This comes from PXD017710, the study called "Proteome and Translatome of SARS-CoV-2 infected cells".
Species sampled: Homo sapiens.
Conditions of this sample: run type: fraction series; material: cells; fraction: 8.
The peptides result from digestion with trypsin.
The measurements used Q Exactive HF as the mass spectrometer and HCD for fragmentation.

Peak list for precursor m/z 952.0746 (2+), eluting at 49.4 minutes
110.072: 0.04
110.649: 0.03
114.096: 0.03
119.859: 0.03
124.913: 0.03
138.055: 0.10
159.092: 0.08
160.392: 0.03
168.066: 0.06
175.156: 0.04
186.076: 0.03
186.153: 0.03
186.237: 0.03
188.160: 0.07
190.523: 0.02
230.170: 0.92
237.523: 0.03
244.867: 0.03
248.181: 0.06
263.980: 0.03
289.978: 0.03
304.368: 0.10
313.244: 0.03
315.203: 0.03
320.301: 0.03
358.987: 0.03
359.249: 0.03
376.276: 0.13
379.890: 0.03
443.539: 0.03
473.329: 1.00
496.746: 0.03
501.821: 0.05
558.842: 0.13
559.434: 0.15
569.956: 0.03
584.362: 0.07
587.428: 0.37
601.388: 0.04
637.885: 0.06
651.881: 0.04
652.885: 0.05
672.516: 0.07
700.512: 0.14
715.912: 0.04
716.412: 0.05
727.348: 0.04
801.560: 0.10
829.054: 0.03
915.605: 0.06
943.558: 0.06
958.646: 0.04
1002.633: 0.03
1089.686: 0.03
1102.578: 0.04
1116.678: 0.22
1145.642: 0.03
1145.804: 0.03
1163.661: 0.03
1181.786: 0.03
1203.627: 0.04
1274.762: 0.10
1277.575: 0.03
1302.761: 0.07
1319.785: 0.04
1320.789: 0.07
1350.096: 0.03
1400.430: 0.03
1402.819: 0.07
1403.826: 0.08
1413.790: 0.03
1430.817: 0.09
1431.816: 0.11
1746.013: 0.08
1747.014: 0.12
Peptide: [TMT6plex]-K[TMT6plex]LTGGSNWQPK[TMT6plex]
Chance of being right: 99%
Also possible: none found
PTMs: a TMT 6/10/11-plex tag on the N-terminus, a TMT 6/10/11-plex tag on K1 and a TMT 6/10/11-plex tag on K11; Monoisotopic mass: 1902.1296 Da; Precursor error: +2.7 ppm; Matched intensity: 70%; Backbone bonds with an ion: 9 of 10; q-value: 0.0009; Protein: Phosphatidylinositol-binding clathrin assembly protein (PICALM, Q13492); Protein positions: 571-581; Species: Homo sapiens; Stretches of unproven order: none
Peak assignments: {"imm(W)": 159.09, "cleaved tag": 230.17, "y1-NH3": 359.25, "y1": 376.28, "y2": 473.33, "b6(2+)": 501.82, "b7(2+)": 558.84, "a1": 559.43, "y3-NH3": 584.36, "b1": 587.43, "y3": 601.39, "b8(2+)": 651.88, "a2": 672.52, "b2": 700.51, "b9(2+)": 715.91, "b9(2+) 13C": 716.41, "b3": 801.56, "b5": 915.61, "parent-NH3(2+)": 943.56, "b6": 1002.63, "y8": 1102.58, "b7": 1116.68, "y9": 1203.63, "a8": 1274.76, "b8": 1302.76, "a9": 1402.82, "a9 13C": 1403.83, "b9-NH3": 1413.79, "b9": 1430.82, "b9 13C": 1431.82}